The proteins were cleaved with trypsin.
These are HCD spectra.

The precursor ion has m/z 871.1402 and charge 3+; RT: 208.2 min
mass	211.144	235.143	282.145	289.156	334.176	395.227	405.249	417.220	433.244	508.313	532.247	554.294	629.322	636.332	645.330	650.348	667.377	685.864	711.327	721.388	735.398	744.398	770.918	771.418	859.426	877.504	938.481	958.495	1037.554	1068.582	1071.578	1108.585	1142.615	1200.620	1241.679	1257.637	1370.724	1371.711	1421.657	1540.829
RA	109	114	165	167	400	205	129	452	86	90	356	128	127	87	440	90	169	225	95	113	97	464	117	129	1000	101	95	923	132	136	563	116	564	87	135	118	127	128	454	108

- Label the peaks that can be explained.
  859.43 y7, 958.50 y8, 1142.62 y10, 1071.58 y9, 744.40 y6, 417.22 y3, 645.33 y5, 334.18 int AYV, 532.25 y4, 685.86 b13++, 1068.58 y20++, 1241.68 y11, 771.42 b15++ isotope, 629.32 b12++, 1370.72 b13, 1257.64 b12, 770.92 b15++, 1540.83 b15, 735.40 b14++

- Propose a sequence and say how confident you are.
  [+43.0058]-VAYVSFGPHAGKLVAIVDVIDQNR (confidence 95%)

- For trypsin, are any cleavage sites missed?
  Uncut after K12; total 1.

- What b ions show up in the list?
  b12, b13, b14 and b15.

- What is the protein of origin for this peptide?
  Large ribosomal subunit protein eL14 (RPL14, P50914), residues 12 to 35.